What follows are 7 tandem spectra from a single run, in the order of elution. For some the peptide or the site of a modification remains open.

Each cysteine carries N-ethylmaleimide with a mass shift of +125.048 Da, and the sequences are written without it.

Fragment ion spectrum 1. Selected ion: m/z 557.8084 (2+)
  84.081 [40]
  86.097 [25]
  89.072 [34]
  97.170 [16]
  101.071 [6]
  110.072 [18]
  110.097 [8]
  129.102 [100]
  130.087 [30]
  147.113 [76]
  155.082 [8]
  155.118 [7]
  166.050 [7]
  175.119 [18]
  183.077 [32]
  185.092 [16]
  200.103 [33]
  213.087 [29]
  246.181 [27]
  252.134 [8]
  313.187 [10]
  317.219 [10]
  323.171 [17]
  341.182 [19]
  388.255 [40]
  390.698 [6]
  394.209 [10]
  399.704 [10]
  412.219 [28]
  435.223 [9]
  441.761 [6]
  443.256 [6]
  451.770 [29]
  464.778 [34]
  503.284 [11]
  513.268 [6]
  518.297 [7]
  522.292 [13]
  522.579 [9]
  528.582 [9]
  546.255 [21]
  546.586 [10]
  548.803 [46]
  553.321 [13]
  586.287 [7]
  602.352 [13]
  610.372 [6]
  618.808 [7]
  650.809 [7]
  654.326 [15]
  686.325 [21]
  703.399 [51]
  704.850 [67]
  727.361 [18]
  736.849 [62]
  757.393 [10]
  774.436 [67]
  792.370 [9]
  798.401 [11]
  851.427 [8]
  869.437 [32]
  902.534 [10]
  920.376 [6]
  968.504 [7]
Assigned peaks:
- 147.113: y1 +K
- 246.181: y2 +V
- 317.219: y3 +A
- 388.255: y4 +A
- 503.284: y5 +D
- 602.352: y6 +V
- 703.399: y7 +T
- 774.436: y8 +A
- 902.534: y9 +K
- 451.770: y9++
- 213.087: b2 +(+26)-AD
- 341.182: b3 +K
- 412.219: b4 +A
- 513.268: b5 +T
- 727.361: b7 +VD
- 798.401: b8 +A
- 399.704: b8++
- 869.437: b9 +A
- 435.223: b9++
- 968.504: b10 +V
- 129.102: y1-H2O
- 130.087: y1-NH3
- 443.256: y9-NH3++
- 323.171: b3-H2O
- 394.209: b4-H2O
- 390.698: b8-H2O++
- 851.427: b9-H2O
- 185.092: a2
- 313.187: a3
- 548.803: prec-H2O++
- 84.081: immonium K-NH3
Proposed peptide: (+26)-ADKATVDAAVK
Probability correct: 50%
Measured neutral mass: 1113.602 Da

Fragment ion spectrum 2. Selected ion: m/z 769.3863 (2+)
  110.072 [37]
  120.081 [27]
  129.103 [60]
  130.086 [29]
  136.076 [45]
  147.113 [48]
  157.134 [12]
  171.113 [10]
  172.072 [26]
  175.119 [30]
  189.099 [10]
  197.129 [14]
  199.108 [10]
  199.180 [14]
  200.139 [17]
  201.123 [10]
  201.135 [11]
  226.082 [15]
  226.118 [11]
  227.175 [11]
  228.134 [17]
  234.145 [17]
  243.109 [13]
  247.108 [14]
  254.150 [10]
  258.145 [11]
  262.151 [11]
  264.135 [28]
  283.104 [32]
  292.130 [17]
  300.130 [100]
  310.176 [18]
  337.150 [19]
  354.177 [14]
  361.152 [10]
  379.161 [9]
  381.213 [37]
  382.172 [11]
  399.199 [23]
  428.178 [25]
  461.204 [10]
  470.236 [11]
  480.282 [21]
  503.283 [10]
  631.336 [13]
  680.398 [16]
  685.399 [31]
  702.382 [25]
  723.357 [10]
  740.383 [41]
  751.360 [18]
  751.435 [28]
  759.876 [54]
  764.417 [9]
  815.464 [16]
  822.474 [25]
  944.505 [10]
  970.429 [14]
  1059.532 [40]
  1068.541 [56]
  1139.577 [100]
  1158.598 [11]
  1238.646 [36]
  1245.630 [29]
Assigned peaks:
- 147.113: y1 +K
- 503.283: y4 +QVE
- 631.336: y5 +Q
- 702.382: y6 +A
- 815.464: y7 +I
- 944.505: y8 +E
- 1059.532: y9 +D
- 1158.598: y10 +V
- 1245.630: y11 +S
- 292.130: b2 +QY
- 379.161: b3 +S
- 129.103: y1-H2O
- 130.086: y1-NH3
- 258.145: y2-H2O
- 361.152: b3-H2O
- 461.204: b4-NH3
- 264.135: a2
- 759.876: prec-H2O++
- 136.076: immonium Y
Proposed peptide: QYSVDEIAQQVEK at M+1
Probability correct: 90%
Intensity explained: 31%
Backbone bonds with an ion: 9 of 12
Source protein: Pericentrin-like protein, isoform F (Plp, Q400N2)
Measured neutral mass: 1536.758 Da (M+1 peak)

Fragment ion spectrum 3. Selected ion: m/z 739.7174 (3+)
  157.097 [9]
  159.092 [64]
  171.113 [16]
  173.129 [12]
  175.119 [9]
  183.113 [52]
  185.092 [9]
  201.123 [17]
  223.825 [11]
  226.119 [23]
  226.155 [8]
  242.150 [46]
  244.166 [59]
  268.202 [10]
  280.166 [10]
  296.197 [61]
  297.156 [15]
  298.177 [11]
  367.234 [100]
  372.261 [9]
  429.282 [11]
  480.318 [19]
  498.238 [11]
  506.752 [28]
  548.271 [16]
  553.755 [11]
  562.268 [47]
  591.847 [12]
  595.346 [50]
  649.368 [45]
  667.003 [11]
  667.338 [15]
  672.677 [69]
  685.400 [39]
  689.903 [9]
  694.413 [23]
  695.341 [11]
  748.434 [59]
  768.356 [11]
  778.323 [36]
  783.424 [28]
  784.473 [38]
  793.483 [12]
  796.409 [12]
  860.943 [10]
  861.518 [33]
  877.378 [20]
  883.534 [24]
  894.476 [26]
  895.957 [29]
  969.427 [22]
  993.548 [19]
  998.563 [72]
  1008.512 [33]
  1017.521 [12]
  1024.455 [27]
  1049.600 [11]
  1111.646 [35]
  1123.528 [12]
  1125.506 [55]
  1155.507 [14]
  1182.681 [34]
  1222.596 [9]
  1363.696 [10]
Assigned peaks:
- 244.166: y2 +PK
- 372.261: y3 +K
- 649.368: y5 +YN
- 748.434: y6 +V
- 861.518: y7 +I
- 1363.696: y11
- 796.409: y13++ +DI
- 895.957: y15++ +AQ
- 1008.512: y17++ +PQ
- 672.677: y17+++
- 201.123: b2 +IS
- 298.177: b3 +P
- 226.155: y2-H2O
- 183.113: b2-H2O
- 280.166: b3-H2O
- 173.129: a2
- 297.156: internal-PQA
- 159.092: immonium W
Proposed peptide: ISPQAQDIDSNWIVYNKPK at M+1
Probability correct: 99%
Intensity explained: 33%
Backbone bonds with an ion: 10 of 18
Source protein: Shattered (shtd, Q9VXV3)
Measured neutral mass: 2216.130 Da (M+1 peak)

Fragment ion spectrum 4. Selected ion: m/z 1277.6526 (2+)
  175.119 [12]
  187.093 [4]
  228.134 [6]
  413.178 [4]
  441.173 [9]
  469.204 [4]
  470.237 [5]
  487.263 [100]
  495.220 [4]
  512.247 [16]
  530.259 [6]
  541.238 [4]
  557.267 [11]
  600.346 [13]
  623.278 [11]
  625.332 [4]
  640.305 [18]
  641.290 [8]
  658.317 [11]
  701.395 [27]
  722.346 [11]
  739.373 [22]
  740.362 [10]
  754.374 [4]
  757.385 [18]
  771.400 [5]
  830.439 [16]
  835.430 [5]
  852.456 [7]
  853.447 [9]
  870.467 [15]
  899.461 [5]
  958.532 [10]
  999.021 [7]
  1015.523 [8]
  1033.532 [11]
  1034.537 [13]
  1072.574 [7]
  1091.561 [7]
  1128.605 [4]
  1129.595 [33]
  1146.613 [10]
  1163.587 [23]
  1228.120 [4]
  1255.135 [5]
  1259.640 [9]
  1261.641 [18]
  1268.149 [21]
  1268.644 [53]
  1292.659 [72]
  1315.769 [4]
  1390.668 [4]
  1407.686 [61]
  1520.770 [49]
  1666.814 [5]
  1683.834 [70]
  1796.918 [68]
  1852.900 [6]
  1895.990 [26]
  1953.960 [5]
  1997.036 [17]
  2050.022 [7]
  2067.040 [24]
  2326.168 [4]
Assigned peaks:
- 175.119: y1 +R
- 487.263: y4 +PTN
- 600.346: y5 +L
- 701.395: y6 +T
- 830.439: y7 +E
- 958.532: y8 +K
- 1072.574: y9 +N
- 1129.595: y10 +G
- 1292.659: y11 +Y
- 1407.686: y12 +D
- 1520.770: y13 +I
- 1683.834: y14 +Y
- 1796.918: y15 +L
- 1895.990: y16 +V
- 1997.036: y17 +T
- 999.021: y17++
- 1034.537: y18++ +A
- 1091.561: y19++ +N
- 2326.168: y21 +GS
- 1163.587: y21++
- 228.134: b2 +VQ
- 557.267: b6
- 658.317: b7 +T
- 757.385: b8 +V
- 870.467: b9 +L
- 1033.532: b10 +Y
- 1146.613: b11 +I
- 1261.641: b12 +D
- 1852.900: b17
- 1953.960: b18 +T
- 2067.040: b19 +L
- 470.237: y4-NH3
- 1390.668: y12-NH3
- 1666.814: y14-NH3
- 469.204: b5-NH3
- 640.305: b7-H2O
- 641.290: b7-NH3
- 739.373: b8-H2O
- 740.362: b8-NH3
- 852.456: b9-H2O
- 853.447: b9-NH3
- 1015.523: b10-H2O
- 1128.605: b11-H2O
- 2050.022: b19-NH3
- 1268.149: prec-H2O++
- 1268.644: prec-NH3++
Proposed peptide: VQGSNATVLYIDYGNKETLPTNR at M+1
Probability correct: 99%
Intensity explained: 89%
Backbone bonds with an ion: 18 of 22
Source protein: Staphylococcal nuclease domain-containing protein 1 (Tudor-SN, Q9W0S7)
Measured neutral mass: 2553.291 Da (M+1 peak)

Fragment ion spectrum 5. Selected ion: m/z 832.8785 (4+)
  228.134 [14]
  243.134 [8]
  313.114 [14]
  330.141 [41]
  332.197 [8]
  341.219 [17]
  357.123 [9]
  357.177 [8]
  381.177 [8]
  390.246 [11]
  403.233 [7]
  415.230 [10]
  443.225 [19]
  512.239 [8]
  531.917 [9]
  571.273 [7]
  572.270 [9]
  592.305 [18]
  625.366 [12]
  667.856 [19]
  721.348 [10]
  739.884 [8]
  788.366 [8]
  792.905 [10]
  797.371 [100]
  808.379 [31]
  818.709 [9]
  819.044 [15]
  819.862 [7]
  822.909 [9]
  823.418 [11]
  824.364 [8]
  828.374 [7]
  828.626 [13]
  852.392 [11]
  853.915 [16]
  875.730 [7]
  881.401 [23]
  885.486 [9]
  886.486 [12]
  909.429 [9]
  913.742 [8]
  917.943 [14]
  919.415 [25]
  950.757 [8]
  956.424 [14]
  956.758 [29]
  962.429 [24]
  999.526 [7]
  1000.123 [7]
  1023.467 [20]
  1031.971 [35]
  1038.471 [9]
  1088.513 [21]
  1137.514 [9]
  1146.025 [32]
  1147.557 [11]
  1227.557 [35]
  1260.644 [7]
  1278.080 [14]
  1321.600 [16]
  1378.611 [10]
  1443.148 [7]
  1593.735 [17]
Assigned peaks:
- 390.246: y3 +SKR
- 592.305: y5 +SD
- 721.348: y6 +E
- 808.379: y7 +S
- 1023.467: y9 +SQ
- 512.239: y9++
- 1593.735: y14
- 797.371: y14++
- 531.917: y14+++
- 853.915: y15++ +I
- 917.943: y16++ +Q
- 1031.971: y17++ +C
- 1146.025: y19++ +DL
- 1227.557: y20++ +Y
- 818.709: y20+++
- 1278.080: y21++ +T
- 852.392: y21+++
- 1321.600: y22++ +S
- 881.401: y22+++
- 1378.611: y23++ +N
- 919.415: y23+++
- 1443.148: y24++ +E
- 962.429: y24+++
- 1000.123: y25+++ +L
- 330.141: b3 +TNN
- 443.225: b4 +L
- 572.270: b5 +E
- 788.366: y14-H2O++
- 909.429: y16-NH3++
- 1137.514: y19-NH3++
- 313.114: b3-NH3
- 415.230: a4
- 828.374: prec-NH3++++
- 228.134: internal-NL
- 243.134: internal-LE
- 357.123: internal-CQ
- 357.177: internal-NLE
- 571.273: internal-PKDTE
- 819.044: y20+++ 13C
- 828.626: prec-NH3++++ 13C
Proposed peptide: TNNLENSTYDLCQIPKDTESQSESDSKR at M+1
Probability correct: 99%
Intensity explained: 73%
Backbone bonds with an ion: 16 of 27
Source protein: Coatomer subunit alpha (alphaCOP, O77285)
Measured neutral mass: 3327.485 Da (M+1 peak)

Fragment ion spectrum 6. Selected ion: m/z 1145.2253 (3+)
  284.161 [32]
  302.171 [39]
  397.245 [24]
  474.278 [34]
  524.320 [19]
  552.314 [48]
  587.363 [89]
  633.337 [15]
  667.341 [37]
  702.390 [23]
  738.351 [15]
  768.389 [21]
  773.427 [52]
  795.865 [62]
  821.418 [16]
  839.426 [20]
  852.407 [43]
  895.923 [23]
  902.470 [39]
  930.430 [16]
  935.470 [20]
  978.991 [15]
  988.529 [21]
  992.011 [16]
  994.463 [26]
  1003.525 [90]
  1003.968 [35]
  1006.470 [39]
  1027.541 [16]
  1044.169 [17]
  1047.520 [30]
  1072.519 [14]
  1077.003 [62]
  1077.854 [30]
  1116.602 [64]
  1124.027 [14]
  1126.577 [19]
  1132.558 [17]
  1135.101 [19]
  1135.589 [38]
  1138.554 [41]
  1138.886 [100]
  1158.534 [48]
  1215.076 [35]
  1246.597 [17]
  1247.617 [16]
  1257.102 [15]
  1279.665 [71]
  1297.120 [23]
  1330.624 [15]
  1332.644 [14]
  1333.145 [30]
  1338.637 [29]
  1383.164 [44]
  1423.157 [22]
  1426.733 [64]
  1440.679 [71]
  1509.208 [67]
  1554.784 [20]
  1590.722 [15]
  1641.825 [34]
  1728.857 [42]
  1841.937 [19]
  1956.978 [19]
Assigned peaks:
- 474.278: y4
- 587.363: y5 +I
- 702.390: y6 +D
- 773.427: y7 +A
- 902.470: y8 +E
- 1003.525: y9 +T
- 1116.602: y10 +L
- 1279.665: y11 +Y
- 1426.733: y12 +F
- 1554.784: y13 +Q
- 1641.825: y14 +S
- 821.418: y14++
- 1728.857: y15 +S
- 1841.937: y16 +L
- 1956.978: y17 +D
- 978.991: y17++
- 1047.520: y18++ +H
- 1246.597: y21++ +CGL
- 1297.120: y22++ +T
- 1332.644: y23++ +A
- 1383.164: y24++ +T
- 1440.679: y25++ +D
- 1509.208: y26++ +H
- 1044.169: y27+++ +L
- 1077.854: y28+++ +T
- 302.171: b3 +SIT
- 552.314: b5 +LH
- 667.341: b6 +D
- 768.389: b7 +T
- 839.426: b8 +A
- 1338.637: b12
- 738.351: b13++ +H
- 1590.722: b14 +D
- 795.865: b14++
- 852.407: b15++ +L
- 895.923: b16++ +S
- 1077.003: b19++ +SQF
- 1158.534: b20++ +Y
- 1215.076: b21++ +L
- 1423.157: b25++
- 284.161: b3-H2O
- 397.245: b4-H2O
- 930.430: b17-H2O++
- 994.463: b18-H2O++
- 524.320: a5
- 1138.554: prec-H2O+++
- 1138.886: prec-NH3+++
- 1333.145: y23++ 13C
Proposed peptide: SITLHDTATCGLHDLSSQFYLTEADIGKNR at M+2
Probability correct: 99%
Intensity explained: 85%
Backbone bonds with an ion: 23 of 29
Source protein: E1 ubiquitin-activating enzyme (Uba1, Q8T0L3)
Measured neutral mass: 3432.654 Da (M+2 peak)

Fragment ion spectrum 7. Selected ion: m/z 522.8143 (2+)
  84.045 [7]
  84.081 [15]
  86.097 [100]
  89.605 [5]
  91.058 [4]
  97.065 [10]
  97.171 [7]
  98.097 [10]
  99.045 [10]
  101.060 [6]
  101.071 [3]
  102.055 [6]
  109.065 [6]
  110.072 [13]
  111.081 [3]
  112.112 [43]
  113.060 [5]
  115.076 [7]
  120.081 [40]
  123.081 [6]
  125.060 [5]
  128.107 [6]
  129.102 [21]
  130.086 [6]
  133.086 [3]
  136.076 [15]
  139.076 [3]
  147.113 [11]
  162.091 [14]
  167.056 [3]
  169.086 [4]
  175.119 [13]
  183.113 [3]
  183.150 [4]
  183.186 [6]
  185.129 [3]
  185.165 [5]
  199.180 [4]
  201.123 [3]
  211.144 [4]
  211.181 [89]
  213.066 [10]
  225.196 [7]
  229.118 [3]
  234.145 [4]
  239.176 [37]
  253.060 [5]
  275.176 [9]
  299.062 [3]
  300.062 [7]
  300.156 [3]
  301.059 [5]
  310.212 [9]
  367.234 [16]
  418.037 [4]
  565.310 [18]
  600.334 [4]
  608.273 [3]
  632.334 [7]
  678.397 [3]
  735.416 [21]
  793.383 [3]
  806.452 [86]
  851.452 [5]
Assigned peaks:
- 175.119: y1 +R
- 565.310: y5
- 678.397: y6 +I
- 735.416: y7 +G
- 806.452: y8 +A
- 239.176: b2 +(+26)-VL
- 310.212: b3 +A
- 367.234: b4 +G
- 98.097: a1
- 211.181: a2
- 185.129: internal-LA
- 86.097: immonium L/I
- 120.081: immonium F
Proposed peptide: (+26)-VLAGIGSFVR
Probability correct: 85%
Precursor mass error: +1.2 ppm
Intensity explained: 56%
Backbone bonds with an ion: 5 of 9
Source protein: DNA damage-binding protein 1 (pic, Q9XYZ5)
Measured neutral mass: 1043.614 Da

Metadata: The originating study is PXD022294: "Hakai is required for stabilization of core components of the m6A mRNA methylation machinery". The sample originates from Drosophila melanogaster. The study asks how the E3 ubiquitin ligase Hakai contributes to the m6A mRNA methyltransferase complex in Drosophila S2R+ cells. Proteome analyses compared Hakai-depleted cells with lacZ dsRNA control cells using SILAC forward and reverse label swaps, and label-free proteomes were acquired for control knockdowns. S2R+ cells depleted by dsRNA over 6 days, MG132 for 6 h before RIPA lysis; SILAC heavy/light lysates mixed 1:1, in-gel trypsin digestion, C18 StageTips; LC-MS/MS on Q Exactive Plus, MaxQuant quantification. Sample conditions: strain: S2R+; material: cells; genotype: control knockdown (lacZ dsRNA). Digest: trypsin. For these measurements the instrument was Q Exactive Plus and fragmentation was done by HCD.